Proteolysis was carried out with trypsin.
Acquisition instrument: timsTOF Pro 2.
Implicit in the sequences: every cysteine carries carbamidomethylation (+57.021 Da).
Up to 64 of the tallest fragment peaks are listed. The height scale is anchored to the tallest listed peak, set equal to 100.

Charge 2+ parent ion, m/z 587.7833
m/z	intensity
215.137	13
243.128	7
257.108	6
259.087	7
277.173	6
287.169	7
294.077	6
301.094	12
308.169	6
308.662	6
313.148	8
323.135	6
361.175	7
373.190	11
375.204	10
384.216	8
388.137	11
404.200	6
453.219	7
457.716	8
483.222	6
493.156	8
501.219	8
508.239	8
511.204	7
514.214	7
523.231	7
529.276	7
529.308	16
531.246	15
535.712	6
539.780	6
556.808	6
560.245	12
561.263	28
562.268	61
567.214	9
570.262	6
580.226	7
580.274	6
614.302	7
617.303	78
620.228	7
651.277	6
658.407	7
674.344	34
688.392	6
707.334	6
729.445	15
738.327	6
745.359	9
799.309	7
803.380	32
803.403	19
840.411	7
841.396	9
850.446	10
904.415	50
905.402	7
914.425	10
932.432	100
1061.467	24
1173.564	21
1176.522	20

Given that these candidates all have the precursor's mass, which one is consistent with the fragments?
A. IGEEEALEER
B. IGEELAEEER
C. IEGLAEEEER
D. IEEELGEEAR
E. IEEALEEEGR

Answer: D, IEEELGEEAR.

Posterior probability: 0.99
Peaks accounted for: 215.137 [a(2)], 375.204 [y(3)], 388.137 [internal EEE], 457.716 [y(8)-H2O(2+)], 501.219 [b(4)], 531.246 [y(9)(2+)], 561.263 [y(5)], 614.302 [b(5)], 674.344 [y(6)], 803.380 [y(7)], 914.425 [y(8)-H2O], 932.432 [y(8)], 1061.467 [y(9)]